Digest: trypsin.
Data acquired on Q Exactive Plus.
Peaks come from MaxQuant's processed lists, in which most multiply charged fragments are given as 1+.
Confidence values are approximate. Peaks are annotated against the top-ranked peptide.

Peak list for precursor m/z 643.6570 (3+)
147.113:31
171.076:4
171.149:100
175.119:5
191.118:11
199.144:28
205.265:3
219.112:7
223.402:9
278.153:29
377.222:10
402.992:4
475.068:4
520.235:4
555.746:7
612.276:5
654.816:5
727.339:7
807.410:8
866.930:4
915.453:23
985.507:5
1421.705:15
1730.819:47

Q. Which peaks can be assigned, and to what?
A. 147.113 [y1] | 278.153 [y2] | 377.222 [y3] | 807.410 [y7] | 1730.819 [y15] | 915.453 [y16²⁺] | 199.144 [b2] | 654.816 [b12²⁺] | 1421.705 [b13] | 171.149 [a2]

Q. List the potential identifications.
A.
#1 VVDEADRSLHDALMVMK: near certain, 99%

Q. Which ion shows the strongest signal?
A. The signal at m/z 171.149 is annotated a2: the first 2 residues (VV), charge 1+, minus CO.

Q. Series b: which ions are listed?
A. b2, b12 and b13.